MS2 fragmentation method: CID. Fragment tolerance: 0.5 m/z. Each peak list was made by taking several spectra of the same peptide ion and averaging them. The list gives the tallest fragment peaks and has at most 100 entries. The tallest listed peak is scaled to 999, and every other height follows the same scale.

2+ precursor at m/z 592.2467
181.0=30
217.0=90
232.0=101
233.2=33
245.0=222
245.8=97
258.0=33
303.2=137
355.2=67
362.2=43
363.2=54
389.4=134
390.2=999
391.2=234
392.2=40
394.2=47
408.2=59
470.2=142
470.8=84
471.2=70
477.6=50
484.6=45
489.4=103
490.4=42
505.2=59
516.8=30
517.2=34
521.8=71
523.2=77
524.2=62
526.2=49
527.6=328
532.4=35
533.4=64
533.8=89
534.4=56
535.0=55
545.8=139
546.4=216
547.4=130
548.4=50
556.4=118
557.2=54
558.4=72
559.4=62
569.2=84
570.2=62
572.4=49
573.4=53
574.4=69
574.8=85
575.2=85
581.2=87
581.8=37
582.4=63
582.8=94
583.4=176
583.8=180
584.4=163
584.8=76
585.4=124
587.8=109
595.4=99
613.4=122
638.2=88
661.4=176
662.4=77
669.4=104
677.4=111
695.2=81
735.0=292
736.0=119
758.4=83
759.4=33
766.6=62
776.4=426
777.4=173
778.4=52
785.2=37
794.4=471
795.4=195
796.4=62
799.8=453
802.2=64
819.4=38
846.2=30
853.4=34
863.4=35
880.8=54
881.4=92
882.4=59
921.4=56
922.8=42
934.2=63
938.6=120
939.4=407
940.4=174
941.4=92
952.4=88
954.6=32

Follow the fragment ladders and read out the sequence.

Precursor m/z = 592.2467, charge = 2+, neutral mass = 1182.479 Da.

y-ion series, C-terminus onward, starting at 19.018 (water plus a proton):
y2 232.0: +213.0 = perhaps G + R, or N + V (order unknown)
y3 303.2: +71.2 = A
y4 390.2: +87.0 = S
y5 489.4: +99.2 = V
y6 546.4: +57.0 = G
y7 661.4: +115.0 = D
y8 776.4: +115.0 = D
y9 939.4: +163.0 = Y
MH+ exceeds the last y ion by 244.1, corresponding to perhaps D + E, or F + P, or L/I + M, or M(+15.99) + P (order unknown)

b series read N-terminus first; origin at a proton (1.007):
b2 245.0: +244.0 = perhaps D + E, or F + P, or L/I + M, or M(+15.99) + P (order unknown)
b3 408.2: +163.2 = Y
b4 523.2: +115.0 = D
b5 638.2: +115.0 = D
b6 695.2: +57.0 = G
b7 794.4: +99.2 = V
b8 881.4: +87.0 = S
b9 952.4: +71.0 = A
What is left from the last b ion to MH+ less water: 213.1 = perhaps G + R, or N + V (order unknown)

Sequence with mass gaps: [244.0 Da]YDDGVSA[213.0 Da].

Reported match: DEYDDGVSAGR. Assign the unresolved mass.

244.0: DE, 244.070 by calculation
213.0: GR, 213.123 by calculation
The whole peptide comes to 1182.479 Da, against 1182.479 measured.

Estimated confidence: very high
Peak identities: 232.0 y2 +GR, 303.2 y3 +A, 390.2 y4 +S, 489.4 y5 +V, 546.4 y6 +G, 661.4 y7 +D, 776.4 y8 +D, 939.4 y9 +Y, 470.2 y9^2, 245.0 b2 +DE, 408.2 b3 +Y, 523.2 b4 +D, 638.2 b5 +D, 695.2 b6 +G, 794.4 b7 +V, 881.4 b8 +S, 952.4 b9 +A, 758.4 y8-H2O, 921.4 y9-H2O, 505.2 b4-H2O, 863.4 b8-H2O, 217.0 a2, 583.4 parent-H2O^2, 391.2 y4 isotope, 490.4 y5 isotope, 662.4 y7 isotope, 777.4 y8 isotope, 795.4 b7 isotope, 882.4 b8 isotope, 940.4 y9 isotope